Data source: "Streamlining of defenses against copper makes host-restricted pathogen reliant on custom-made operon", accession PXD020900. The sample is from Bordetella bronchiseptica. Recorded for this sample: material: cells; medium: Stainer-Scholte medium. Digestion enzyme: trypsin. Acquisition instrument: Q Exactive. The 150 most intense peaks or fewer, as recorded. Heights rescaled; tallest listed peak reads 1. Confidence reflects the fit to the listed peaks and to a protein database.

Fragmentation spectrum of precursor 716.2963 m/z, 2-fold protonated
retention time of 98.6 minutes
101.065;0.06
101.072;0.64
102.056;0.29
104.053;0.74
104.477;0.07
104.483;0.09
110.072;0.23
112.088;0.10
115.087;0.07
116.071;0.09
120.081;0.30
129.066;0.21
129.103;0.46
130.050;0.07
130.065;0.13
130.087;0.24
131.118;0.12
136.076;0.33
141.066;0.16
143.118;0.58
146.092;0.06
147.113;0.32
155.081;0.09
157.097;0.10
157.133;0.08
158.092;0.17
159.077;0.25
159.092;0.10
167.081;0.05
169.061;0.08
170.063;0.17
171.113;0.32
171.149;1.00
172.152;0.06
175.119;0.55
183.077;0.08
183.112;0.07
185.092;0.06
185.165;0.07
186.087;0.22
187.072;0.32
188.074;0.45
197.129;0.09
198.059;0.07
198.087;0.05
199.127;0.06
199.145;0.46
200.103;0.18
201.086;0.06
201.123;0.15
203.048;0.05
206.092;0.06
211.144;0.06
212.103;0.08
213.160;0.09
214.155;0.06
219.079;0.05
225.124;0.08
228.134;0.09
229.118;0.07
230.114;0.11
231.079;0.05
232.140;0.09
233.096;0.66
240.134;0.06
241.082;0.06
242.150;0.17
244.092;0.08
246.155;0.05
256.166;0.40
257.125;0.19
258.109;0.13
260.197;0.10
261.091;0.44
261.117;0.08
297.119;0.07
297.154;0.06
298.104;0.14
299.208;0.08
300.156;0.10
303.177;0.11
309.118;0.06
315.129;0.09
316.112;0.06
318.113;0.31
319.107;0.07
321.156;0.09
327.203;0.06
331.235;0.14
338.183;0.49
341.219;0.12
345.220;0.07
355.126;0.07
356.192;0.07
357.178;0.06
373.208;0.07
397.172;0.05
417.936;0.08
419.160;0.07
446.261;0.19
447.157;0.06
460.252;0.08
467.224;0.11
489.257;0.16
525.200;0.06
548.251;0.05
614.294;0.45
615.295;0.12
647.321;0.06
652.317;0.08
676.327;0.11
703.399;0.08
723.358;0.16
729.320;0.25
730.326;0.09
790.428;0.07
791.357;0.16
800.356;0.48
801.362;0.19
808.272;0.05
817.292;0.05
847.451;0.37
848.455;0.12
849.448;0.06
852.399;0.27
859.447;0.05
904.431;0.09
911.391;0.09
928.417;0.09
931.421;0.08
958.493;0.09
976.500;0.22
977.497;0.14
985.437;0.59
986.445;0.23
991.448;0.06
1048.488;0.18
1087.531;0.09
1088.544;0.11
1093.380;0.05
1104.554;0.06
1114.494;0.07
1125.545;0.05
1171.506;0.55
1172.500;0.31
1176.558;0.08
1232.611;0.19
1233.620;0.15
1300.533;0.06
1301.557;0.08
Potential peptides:
  MEGEGQADFEYR | 0.99
Modifications: none
Precursor error: +0.6 ppm
Backbone bonds with an ion: 11 of 11
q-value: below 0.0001
Species: Bordetella bronchiseptica
Observed mass: 1430.578 Da
Order not fixed by the main ion series: none
Peaks accounted for: 175.119 y_1, 338.183 y_2, 467.224 y_3, 614.294 y_4, 729.320 y_5, 800.356 y_6, 928.417 y_7, 985.437 y_8, 1171.506 y_10, 1300.533 y_11, 261.091 b_2, 318.113 b_3, 447.157 b_4, 158.092 y_1-NH3, 321.156 y_2-NH3, 911.391 y_7-NH3, 233.096 a_2, 419.160 a_4, 244.092 int(GEG), 257.125 int(GQA), 297.119 int(EGQ-H2O), 298.104 int(EGE-H2O), 315.129 int(EGQ), 316.112 int(EGE), 101.072 imm(Q), 102.056 imm(E), 104.053 imm(M), 112.088 imm(R-NH3), 120.081 imm(F), 136.076 imm(Y), 615.295 y_4 isotope, 730.326 y_5 isotope, 801.362 y_6 isotope, 986.445 y_8 isotope, 1172.500 y_10 isotope